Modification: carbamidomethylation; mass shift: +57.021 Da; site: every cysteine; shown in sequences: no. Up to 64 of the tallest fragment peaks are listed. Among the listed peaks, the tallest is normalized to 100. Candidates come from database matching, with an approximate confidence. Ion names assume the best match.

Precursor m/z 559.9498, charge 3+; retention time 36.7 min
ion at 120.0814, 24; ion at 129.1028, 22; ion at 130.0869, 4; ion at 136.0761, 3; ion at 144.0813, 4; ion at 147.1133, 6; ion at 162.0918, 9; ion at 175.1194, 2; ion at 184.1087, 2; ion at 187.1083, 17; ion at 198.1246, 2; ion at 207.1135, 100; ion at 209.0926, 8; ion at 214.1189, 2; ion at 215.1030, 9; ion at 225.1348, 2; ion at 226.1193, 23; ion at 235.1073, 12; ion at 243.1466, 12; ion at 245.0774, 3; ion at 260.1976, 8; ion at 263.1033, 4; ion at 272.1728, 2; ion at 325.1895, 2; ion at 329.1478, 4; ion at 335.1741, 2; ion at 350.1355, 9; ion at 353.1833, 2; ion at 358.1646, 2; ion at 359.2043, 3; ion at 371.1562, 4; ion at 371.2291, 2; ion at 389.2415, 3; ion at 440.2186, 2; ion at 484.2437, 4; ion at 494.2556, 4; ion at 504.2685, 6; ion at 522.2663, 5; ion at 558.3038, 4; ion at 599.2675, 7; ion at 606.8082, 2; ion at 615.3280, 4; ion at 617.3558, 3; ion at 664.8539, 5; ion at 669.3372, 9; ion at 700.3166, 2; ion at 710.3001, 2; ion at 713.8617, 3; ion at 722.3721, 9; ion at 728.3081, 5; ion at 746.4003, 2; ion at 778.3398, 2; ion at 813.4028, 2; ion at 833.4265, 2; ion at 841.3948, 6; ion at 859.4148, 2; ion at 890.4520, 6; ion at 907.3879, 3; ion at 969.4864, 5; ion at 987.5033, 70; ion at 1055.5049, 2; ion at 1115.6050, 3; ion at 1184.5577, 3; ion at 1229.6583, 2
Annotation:
207.1135: a2
987.5033: y9
120.0814: imm. F
129.1028: y1-H2O
187.1083: int. DV-CO
243.1466: int. NK
235.1073: b2
350.1355: b3
722.3721: y13++
215.1030: int. DV
260.1976: y2
599.2675: int. PGSEID
890.4520: y8
504.2685: y4
147.1133: y1
664.8539: y12++
969.4864: y9-H2O
371.1562: int. PGSE
558.3038: y10++
130.0869: y1-NH3
263.1033: int. FD
615.3280: y11++
329.1478: int. DVN
484.2437: int. PGSEI
494.2556: y9++
1115.6050: y10
617.3558: y5
389.2415: y3
713.8617: y13-NH3++
245.0774: int. DE
833.4265: y7
371.2291: y3-H2O
214.1189: int. VN
746.4003: y6
358.1646: int. EID
606.8082: y11-NH3++
Shortlist:
#1 SFDVNKPGSEIDELK [99%]
Share of listed intensity explained: 78%; Protein: Eukaryotic translation initiation factor 2 subunit gamma (FUG_LOCUS477297, A0A2H3FVL4); Order taken from the database: S1-F2
Probable co-eluting peptide: HPEEVADEVFYSPR/3 at m/z 558.93, with y1 175.1194, y2 272.1728, y3 359.2043, y4 522.2663, y5 669.3372, b7 778.3398, b8 907.3879

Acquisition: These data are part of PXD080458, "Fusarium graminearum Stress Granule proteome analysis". The sample was taken from Fusarium graminearum. The sample: extract: stress granule-enriched fraction. Proteolysis: trypsin. Spectrometer: Q Exactive.